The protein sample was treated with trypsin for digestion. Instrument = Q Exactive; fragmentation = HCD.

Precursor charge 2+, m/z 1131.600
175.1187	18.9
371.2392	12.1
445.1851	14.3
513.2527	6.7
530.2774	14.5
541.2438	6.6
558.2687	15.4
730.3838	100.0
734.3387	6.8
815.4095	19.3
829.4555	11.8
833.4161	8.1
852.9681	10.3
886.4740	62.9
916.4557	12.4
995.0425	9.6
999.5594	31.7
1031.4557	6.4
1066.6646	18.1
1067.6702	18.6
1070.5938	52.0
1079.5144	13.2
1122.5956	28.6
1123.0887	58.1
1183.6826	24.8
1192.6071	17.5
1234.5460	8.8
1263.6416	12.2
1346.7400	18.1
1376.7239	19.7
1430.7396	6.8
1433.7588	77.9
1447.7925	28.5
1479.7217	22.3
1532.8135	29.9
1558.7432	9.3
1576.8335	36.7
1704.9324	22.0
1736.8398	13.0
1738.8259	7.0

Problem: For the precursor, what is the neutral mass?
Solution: Neutral mass = 2 × (m/z − 1.00728) = 2261.185 Da.

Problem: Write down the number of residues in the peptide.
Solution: 21 residues in total.

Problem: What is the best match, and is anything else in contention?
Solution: C[+57.0215]LNGLKETYIALGVPTQSAAR - 0.99

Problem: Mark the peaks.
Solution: {"y7": 730.3838, "b13": 1433.7588, "y9": 886.4740, "p-NH3^2": 1123.0887, "y11": 1070.5938, "y15": 1576.8335, "y10": 999.5594, "b14": 1532.8135, "p-H2O^2": 1122.5956, "y14": 1447.7925, "y12": 1183.6826, "y16": 1704.9324, "b12": 1376.7239, "b7": 815.4095, "y1": 175.1187, "y13": 1346.7400, "b10": 1192.6071, "b5": 558.2687, "a5": 530.2774, "b4": 445.1851, "b9": 1079.5144, "b8": 916.4557, "b11": 1263.6416, "y8": 829.4555, "y16^2": 852.9681, "y19^2": 995.0425, "b5-NH3": 541.2438}

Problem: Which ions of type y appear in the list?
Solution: y1, y7, y8, y9, y10, y11, y12, y13, y14, y15, y16 and y19.